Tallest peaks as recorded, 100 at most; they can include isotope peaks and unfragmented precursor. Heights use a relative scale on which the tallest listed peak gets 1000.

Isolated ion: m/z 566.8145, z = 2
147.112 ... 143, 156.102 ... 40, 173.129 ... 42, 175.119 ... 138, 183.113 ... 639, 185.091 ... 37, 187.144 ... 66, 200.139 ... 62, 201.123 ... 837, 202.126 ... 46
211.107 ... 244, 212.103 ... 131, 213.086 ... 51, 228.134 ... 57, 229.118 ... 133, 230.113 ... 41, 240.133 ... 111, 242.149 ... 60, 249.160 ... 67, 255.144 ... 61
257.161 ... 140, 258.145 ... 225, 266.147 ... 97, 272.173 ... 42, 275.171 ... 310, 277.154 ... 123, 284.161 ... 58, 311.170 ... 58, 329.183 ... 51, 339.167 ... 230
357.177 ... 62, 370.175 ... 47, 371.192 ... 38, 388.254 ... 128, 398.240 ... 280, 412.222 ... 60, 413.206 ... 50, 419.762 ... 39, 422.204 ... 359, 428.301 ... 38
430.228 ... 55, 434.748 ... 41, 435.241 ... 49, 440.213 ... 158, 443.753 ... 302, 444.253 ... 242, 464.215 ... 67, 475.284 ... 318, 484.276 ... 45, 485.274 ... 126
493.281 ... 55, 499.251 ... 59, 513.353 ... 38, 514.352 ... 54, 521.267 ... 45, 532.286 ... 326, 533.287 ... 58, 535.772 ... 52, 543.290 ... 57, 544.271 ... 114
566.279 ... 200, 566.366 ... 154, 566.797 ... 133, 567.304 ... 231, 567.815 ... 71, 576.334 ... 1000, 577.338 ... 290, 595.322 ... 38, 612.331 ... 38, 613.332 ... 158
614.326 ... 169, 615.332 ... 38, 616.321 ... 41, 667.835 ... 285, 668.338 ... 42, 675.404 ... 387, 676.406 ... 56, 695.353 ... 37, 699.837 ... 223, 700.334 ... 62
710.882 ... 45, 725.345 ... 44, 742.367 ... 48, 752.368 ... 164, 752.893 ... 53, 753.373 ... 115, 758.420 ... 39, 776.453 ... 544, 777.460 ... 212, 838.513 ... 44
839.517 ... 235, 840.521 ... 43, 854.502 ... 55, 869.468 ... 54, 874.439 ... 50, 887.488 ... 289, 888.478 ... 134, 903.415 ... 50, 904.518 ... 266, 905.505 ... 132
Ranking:
#1 EVQTVTSIQK, probability 99%
Modifications: none; Calculated mass: 1131.6136 Da; Backbone bonds with an ion: 8 of 9; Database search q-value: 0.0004; Observed mass: 1131.614 Da; Residues whose order the peaks leave open: E1-V2
Matched peaks: y1 = 147.112, int. VQ-CO = 200.139, a2 = 201.123, a2 isotope = 202.126, b2-H2O = 211.107, int. QT-H2O = 212.103, int. VQ = 228.134, b2 = 229.118, int. QT = 230.113, int. IQ = 242.149, y2-H2O = 257.161, y2-NH3 = 258.145, y2 = 275.171, a3 = 329.183, b3-H2O = 339.167, b3 = 357.177, y3 = 388.254, int. QTVT = 430.228, b4-H2O = 440.213, y8-H2O++ = 443.753, y8-H2O++ isotope = 444.253, y4 = 475.284, y9-H2O++ = 493.281, y5 = 576.334, y5 isotope = 577.338, y6 = 675.404, y6 isotope = 676.406, y7 = 776.453, y7 isotope = 777.460, y8-NH3 = 887.488, y8 = 904.518

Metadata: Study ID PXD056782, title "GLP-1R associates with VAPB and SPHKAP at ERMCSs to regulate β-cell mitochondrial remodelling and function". The sample was sourced from Rattus norvegicus. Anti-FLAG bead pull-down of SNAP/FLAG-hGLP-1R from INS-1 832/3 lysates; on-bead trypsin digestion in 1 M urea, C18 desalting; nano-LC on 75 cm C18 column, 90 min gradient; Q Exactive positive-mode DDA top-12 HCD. Sample conditions: material: beta cell line (insulinoma cells); extract: anti-FLAG co-immunoprecipitate, on-bead tryptic digest. The digest was prepared with trypsin. Run on Q Exactive, fragmented with HCD.